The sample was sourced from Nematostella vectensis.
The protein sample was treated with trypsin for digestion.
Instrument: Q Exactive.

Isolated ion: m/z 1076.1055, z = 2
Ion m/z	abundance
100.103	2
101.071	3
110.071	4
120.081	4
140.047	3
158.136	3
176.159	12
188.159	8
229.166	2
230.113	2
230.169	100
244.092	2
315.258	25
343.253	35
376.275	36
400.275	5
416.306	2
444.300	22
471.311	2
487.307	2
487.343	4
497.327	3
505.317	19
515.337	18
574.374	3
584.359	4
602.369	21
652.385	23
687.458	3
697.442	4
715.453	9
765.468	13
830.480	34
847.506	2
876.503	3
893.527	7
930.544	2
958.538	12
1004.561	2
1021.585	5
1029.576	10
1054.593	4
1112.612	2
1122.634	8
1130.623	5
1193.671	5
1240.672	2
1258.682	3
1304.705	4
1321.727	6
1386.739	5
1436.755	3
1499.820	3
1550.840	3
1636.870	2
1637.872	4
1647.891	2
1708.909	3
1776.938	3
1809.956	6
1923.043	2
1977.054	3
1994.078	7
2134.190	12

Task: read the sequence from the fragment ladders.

The precursor at m/z 1076.1055 with charge 2+ has a neutral mass of 2150.196 Da.

y series, C-terminal end first, starting from the mass of water plus a proton (19.018):
y1 376.275: +357.257 = K(+229.16)
y2 505.317: +129.042 = E
y3 652.385: +147.068 = F
y4 765.468: +113.083 = L/I
y5 893.527: +128.059 = Q
y6 1021.585: +128.058 = Q
y7 1122.634: +101.049 = T
y8 1193.671: +71.037 = A
y9 1321.727: +128.056 = Q
y10 1436.755: +115.028 = D
y12 1636.870: +200.115 = a gap (could be L/I + S, or T + V, in either order)
Gap from the last y ion to MH+: 514.33 = a stretch of undetermined residues

b ions: N-terminus first, starting mass one proton (1.007):
b1 343.253: +342.246 = L/I with the terminal +229.16
b2 444.300: +101.047 = T
b3 515.337: +71.037 = A
b4 602.369: +87.032 = S
b5 715.453: +113.084 = L/I
b6 830.480: +115.027 = D
b7 958.538: +128.058 = Q
b8 1029.576: +71.038 = A
b9 1130.623: +101.047 = T
b10 1258.682: +128.059 = Q
b11 1386.739: +128.057 = Q
b12 1499.820: +113.081 = L/I
From the last b ion up to MH+ less water: 633.37 = a stretch of undetermined residues

The sequence assigned to this spectrum is [+229.1629]-ITASLDQATQQLFEK[+229.1629], and its computed mass is 2150.199 Da. The ladders do not distinguish L from I.

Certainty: 99%
What each peak is: 101.071 [imm Q] | 120.081 [imm F] | 230.113 [int(TQ)] | 230.169 [cleaved tag] | 244.092 [int(DQ)] | 315.258 [a1] | 343.253 [b1] | 376.275 [y1] | 416.306 [a2] | 444.300 [b2] | 487.307 [y2-H2O] | 487.343 [a3] | 497.327 [b3-H2O] | 505.317 [y2] | 515.337 [b3] | 574.374 [a4] | 584.359 [b4-H2O] | 602.369 [b4] | 652.385 [y3] | 687.458 [a5] | 697.442 [b5-H2O] | 715.453 [b5] | 765.468 [y4] | 830.480 [b6] | 876.503 [y5-NH3] | 893.527 [y5] | 930.544 [a7] | 958.538 [b7] | 1004.561 [y6-NH3] | 1021.585 [y6] | 1029.576 [b8] | 1112.612 [b9-H2O] | 1122.634 [y7] | 1130.623 [b9] | 1193.671 [y8] | 1240.672 [b10-H2O] | 1258.682 [b10] | 1304.705 [y9-NH3] | 1321.727 [y9] | 1386.739 [b11] | 1436.755 [y10] | 1499.820 [b12] | 1636.870 [y12]